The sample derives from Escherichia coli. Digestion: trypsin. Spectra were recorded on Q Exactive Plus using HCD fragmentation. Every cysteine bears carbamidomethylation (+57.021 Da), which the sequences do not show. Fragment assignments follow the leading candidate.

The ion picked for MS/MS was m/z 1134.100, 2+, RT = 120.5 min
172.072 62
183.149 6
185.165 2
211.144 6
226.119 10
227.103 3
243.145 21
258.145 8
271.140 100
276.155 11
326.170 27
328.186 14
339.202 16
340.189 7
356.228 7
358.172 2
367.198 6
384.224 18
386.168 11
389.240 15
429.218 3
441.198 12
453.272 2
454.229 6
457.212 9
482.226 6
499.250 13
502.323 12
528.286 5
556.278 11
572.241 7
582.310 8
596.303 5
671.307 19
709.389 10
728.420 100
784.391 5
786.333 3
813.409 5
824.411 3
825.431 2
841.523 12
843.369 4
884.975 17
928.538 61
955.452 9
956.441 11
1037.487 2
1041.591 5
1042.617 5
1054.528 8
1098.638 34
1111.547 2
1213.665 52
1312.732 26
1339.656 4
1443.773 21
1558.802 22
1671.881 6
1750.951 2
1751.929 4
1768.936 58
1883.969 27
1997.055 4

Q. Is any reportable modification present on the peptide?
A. No, nothing to report.

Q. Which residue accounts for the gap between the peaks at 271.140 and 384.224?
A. Difference 113.084, in line with leucine or isoleucine (L/I) (residue mass 113.084).

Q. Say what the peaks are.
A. 276.16: y2 +EK, 389.24: y3 +L, 502.32: y4 +L, 728.42: y6 +PE, 928.54: y8 +SL, 1098.64: y10 +GI, 1213.67: y11 +D, 1312.73: y12 +V, 1443.77: y13 +M, 1558.80: y14 +D, 1671.88: y15 +L, 1768.94: y16 +P, 884.98: y16++, 1883.97: y17 +D, 1997.06: y18 +I, 172.07: b2 +GN, 271.14: b3 +V, 384.22: b4 +I, 499.25: b5 +D, 596.30: b6 +P, 709.39: b7 +L, 824.41: b8 +D, 955.45: b9 +M, 1054.53: b10 +V, 1339.66: b13 +DGI, 258.15: y2-H2O, 367.20: b4-NH3, 482.23: b5-NH3, 1037.49: b10-NH3, 243.15: a3, 356.23: a4, 183.15: internal PL-CO, 211.14: internal PL, 227.10: internal PE, 326.17: internal IDP, 328.19: internal VID, 340.19: internal LPE, 441.20: internal DPLD, 453.27: internal LPEL, 457.21: internal PLDM, 556.28: internal PLDMV, 582.31: internal PELLE, 671.31: internal PLDMVD

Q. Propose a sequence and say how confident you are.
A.
#1 GNVIDPLDMVDGISLPELLEK, probability 0.99

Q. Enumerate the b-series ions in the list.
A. b2, b3, b4, b5, b6, b7, b8, b9, b10 and b13.

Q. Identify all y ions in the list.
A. y2, y3, y4, y6, y8, y10, y11, y12, y13, y14, y15, y16, y17 and y18.